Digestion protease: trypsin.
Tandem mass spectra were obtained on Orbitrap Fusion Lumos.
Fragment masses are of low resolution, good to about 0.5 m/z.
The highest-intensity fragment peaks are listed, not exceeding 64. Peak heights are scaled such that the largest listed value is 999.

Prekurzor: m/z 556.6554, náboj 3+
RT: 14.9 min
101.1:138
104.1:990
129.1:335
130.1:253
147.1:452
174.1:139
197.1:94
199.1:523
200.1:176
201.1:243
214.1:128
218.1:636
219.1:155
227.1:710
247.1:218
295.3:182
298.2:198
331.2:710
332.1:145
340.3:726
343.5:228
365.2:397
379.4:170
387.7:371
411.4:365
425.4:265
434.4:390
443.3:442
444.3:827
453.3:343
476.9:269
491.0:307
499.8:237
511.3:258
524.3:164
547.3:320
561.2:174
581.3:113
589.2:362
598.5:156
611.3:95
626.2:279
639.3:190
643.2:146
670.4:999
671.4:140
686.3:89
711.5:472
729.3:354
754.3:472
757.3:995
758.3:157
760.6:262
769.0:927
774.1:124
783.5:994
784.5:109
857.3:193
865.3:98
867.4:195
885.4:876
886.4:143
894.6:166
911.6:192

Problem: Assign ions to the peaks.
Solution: y1 +K = 147.1 | y2 +A = 218.1 | y3 +L = 331.2 | y4 +L = 444.3 | y6 +LL = 670.4 | y7 +L = 783.5 | y8 +Q = 911.6 | y13²⁺ = 711.5 | y14²⁺ +D = 769.0 | b2 +MD = 247.1 | b5 +GRE = 589.2 | b5²⁺ = 295.3 | b6 +P = 686.3 | b7 +A = 757.3 | b7²⁺ = 379.4 | b8 +Q = 885.4 | b8²⁺ = 443.3 | b9²⁺ +L = 499.8 | y1-H2O = 129.1 | y2-NH3 = 201.1 | y8-NH3 = 894.6 | b8-H2O = 867.4 | a5 = 561.2 | imm(M) = 104.1 | y6 13C = 671.4 | b7 13C = 758.3 | y7 13C = 784.5 | b8 13C = 886.4

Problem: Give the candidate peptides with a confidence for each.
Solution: {"MDGREPAQLLLLLAK": 0.99}

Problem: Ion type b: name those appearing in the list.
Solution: b2, b5, b6, b7, b8 and b9.